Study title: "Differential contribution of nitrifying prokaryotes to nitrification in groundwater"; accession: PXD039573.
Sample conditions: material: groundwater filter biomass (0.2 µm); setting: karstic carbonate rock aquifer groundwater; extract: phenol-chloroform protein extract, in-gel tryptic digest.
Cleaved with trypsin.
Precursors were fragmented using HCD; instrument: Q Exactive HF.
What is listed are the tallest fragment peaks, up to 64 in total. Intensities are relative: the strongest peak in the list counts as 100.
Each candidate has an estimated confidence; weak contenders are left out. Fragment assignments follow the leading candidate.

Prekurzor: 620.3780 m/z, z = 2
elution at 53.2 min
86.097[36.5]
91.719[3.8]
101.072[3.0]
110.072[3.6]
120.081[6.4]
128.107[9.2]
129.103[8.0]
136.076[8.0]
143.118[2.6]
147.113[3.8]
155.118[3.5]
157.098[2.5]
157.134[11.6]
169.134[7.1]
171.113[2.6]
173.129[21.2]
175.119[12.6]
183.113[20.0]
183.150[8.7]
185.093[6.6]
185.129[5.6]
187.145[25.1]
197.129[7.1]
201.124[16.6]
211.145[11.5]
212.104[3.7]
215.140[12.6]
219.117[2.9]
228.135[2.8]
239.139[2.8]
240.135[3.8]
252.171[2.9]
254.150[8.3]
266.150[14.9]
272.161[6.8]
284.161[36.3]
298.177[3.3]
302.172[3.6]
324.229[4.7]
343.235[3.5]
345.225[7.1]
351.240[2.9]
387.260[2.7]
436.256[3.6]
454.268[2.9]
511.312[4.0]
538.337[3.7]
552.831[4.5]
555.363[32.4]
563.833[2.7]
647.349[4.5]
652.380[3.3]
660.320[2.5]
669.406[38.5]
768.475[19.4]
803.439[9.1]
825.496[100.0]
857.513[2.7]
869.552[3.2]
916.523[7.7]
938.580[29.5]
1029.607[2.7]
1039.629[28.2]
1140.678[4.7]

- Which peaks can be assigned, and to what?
  175.119 (y1), 345.225 (y3), 555.363 (y5), 669.406 (y6), 768.475 (y7), 825.496 (y8), 938.580 (y9), 1039.629 (y10), 1140.678 (y11), 201.124 (b2), 302.172 (b3), 538.337 (y5-17), 652.380 (y6-17), 511.312 (y10-18^2+), 183.113 (b2-18), 284.161 (b3-18), 454.268 (b5-18), 173.129 (a2), 129.103 (int GV-28), 143.118 (int LG-28), 157.098 (int GV), 171.113 (int LG), 183.150 (int PL-28), 187.145 (int TL-28), 197.129 (int TL-18), 211.145 (int PL), 212.104 (int NP), 215.140 (int TL), 254.150 (int TLG-18), 272.161 (int TLG), 86.097 (Imm-L/I)

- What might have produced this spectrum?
  VTTLGVNPLGIR (prob. 99%)

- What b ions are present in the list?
  b2 and b3.